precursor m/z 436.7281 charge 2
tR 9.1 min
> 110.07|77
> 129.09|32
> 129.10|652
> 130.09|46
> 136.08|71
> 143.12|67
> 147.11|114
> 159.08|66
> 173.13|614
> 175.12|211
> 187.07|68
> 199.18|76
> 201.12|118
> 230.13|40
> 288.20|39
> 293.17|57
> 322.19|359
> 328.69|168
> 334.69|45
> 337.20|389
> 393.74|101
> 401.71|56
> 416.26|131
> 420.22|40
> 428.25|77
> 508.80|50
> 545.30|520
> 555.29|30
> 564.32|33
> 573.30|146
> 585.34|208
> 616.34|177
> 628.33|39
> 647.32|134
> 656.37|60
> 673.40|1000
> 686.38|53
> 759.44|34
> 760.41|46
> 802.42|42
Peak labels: y1 147.11, y6 585.34, y6++ 293.17, y7 686.38, b2 187.07, y1-H2O 129.10, y1-NH3 130.09, y7-H2O++ 334.69, a2 159.08
Peptide call: DATPNGGIK (90%)
Modifications: none
Molecular formula: C36H61N11O14
Monoisotopic mass: 871.4399 Da
Error: +1.9 ppm
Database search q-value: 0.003
Source protein: Large ribosomal subunit protein uL14 (rplN, F0RF02)
Location: 45-53
Protein's organism: Cellulophaga lytica

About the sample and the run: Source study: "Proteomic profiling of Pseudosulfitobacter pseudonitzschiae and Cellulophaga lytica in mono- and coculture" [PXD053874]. The study's record names Cellulophaga lytica and Pseudosulfitobacter pseudonitzschiae. Recorded for this sample: material: cells from agar colonies; medium: RMAR agar (1.2% agar). The protease used was trypsin. Fragmentation by HCD; spectra measured on Orbitrap Exploris 480.